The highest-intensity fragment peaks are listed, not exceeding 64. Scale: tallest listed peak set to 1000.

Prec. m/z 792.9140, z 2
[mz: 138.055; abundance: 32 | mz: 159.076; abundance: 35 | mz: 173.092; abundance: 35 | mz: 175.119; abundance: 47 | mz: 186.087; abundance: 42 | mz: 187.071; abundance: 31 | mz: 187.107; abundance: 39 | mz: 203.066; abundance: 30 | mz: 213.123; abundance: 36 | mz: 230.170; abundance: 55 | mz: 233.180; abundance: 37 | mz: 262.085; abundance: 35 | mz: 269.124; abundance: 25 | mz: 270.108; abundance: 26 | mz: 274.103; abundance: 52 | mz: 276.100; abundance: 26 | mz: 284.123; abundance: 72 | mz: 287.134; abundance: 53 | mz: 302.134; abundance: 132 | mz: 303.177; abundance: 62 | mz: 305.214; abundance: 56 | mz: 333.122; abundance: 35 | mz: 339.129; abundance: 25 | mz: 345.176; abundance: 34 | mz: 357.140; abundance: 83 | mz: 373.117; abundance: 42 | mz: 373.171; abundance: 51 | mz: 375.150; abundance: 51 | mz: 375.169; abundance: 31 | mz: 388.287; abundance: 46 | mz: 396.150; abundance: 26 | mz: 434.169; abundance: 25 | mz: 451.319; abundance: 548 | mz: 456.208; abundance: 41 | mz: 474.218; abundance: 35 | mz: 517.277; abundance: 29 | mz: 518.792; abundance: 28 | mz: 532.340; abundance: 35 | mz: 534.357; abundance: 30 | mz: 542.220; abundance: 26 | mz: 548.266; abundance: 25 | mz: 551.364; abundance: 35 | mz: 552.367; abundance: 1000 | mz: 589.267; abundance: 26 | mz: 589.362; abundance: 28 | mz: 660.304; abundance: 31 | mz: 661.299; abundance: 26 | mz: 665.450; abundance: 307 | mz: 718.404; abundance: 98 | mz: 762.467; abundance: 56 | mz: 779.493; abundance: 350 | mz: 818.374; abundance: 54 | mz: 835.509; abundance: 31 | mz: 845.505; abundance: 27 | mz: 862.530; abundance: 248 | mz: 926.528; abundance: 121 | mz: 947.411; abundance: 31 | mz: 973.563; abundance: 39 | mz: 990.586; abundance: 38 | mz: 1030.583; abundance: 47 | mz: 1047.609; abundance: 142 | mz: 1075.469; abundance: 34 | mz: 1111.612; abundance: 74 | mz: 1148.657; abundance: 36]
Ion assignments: y_1 at 451.319 | y_2 at 552.367 | y_3 at 665.450 | y_4 at 779.493 | y_5 at 926.528 | y_7 at 1111.612 | b_2 at 187.107 | b_3 at 302.134 | b_4 at 373.171 | b_5 at 474.218 | y_2-H2O at 534.357 | y_4-NH3 at 762.467 | y_5-CH4SO at 862.530 | y_6-CH4SO at 990.586 | y_6-H2O²⁺ at 518.792 | y_7-CH4SO at 1047.609 | y_8-CH4SO at 1148.657 | b_3-H2O at 284.123 | b_5-H2O at 456.208 | a_4 at 345.176 | internal TG at 159.076 | internal AT at 173.092 | internal GQ at 186.087 | internal DA at 187.071 | internal SD at 203.066 | internal M[+15.9949]N at 262.085 | internal TGQ-H2O at 269.124 | internal SDA at 274.103 | internal QM[+15.9949] at 276.100 | internal TGQ at 287.134 | internal GQM[+15.9949] at 333.122 | internal SDAT at 375.150 | internal M[+15.9949]NL at 375.169 | internal TGQM[+15.9949] at 434.169 | intact tag at 305.214
Match: VSDATGQM[+15.9949]NLTK[+304.2071]
Assignment confidence: 0.99
Modifications: oxidation on M8 and a TMTpro tag on K12
Elemental formula: C59[13C]7H114N16[15N]2O24S
Theoretical neutral mass: 1583.8150 Da
Matched intensity: 78%
Cleavages seen: 9 of 11
From protein: Macrophage-capping protein (CAPG, P40121)
Location: 254-265
Protein's organism: Homo sapiens
Observed mass: 1583.813 Da
Order not fixed by the main ion series: V1-S2, G6-Q7

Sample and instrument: Organism(s): Homo sapiens. The proteins had been digested by trypsin. The instrument in this experiment was Orbitrap Exploris 480; ions were fragmented by HCD.